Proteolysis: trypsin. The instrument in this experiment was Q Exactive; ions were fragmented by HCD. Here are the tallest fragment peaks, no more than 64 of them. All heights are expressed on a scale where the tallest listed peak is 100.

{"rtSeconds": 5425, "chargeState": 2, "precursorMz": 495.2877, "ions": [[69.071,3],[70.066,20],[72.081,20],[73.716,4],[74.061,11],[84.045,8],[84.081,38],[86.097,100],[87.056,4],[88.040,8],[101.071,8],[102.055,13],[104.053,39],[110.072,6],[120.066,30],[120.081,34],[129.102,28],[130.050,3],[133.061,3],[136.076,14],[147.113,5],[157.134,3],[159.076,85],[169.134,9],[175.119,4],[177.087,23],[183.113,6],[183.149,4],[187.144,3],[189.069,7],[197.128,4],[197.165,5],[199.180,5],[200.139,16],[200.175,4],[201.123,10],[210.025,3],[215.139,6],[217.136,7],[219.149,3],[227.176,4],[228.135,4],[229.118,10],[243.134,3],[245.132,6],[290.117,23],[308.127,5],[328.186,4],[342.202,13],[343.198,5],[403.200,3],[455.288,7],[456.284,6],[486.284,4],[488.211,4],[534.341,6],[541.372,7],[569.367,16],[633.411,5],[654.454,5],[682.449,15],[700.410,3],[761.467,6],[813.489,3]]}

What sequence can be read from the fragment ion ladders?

At charge 2+, a precursor m/z of 495.2877 gives a neutral mass of 988.561 Da.

The y series is read from the C-terminus and starts from water plus a proton (19.018):
y1 120.066: +101.048 = T
y2 177.087: +57.021 = G
y3 308.127: +131.040 = M
From the final y ion to the whole peptide (MH+): 681.44 = residues left unassigned

From a start of one proton (1.007), the b ions read from the N-terminal end:
b? 343.198: +342.191 = a gap consistent with R + W
b? 456.284: +113.086 = L/I
b? 569.367: +113.083 = L/I
b? 682.449: +113.082 = L/I
b? 813.489: +131.040 = M
Whole peptide (MH+, less water) minus the last b ion: 158.07 = a gap consistent with A + S, or G + T

Reading, N- to C-terminus: {342.191}LLLMGT (unresolved stretches are given as masses). L stands for leucine or isoleucine, which have the same mass.

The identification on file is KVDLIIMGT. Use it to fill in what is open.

342.191: KVD, 342.190 by calculation
Total: 988.563 Da calculated, 988.561 Da from the precursor.

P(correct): 99%
Peak assignments:
  120.066 y1
  177.087 y2
  308.127 y3
  343.198 b3
  456.284 b4
  569.367 b5
  682.449 b6
  813.489 b7
  102.055 y1-H2O
  159.076 y2-H2O
  290.117 y3-H2O
  403.200 y4-H2O
  200.175 a2
  541.372 a5
  654.454 a6
  486.284 prec-H2O++
  189.069 int MG
  199.180 int LI-CO
  201.123 int DL-CO
  217.136 int IM-CO
  227.176 int LI
  229.118 int DL
  245.132 int IM
  328.186 int VDL
  342.202 int DLI
  455.288 int DLII
  72.081 immonium V
  74.061 immonium T
  84.081 immonium K-NH3
  86.097 immonium L/I
  88.040 immonium D
  104.053 immonium M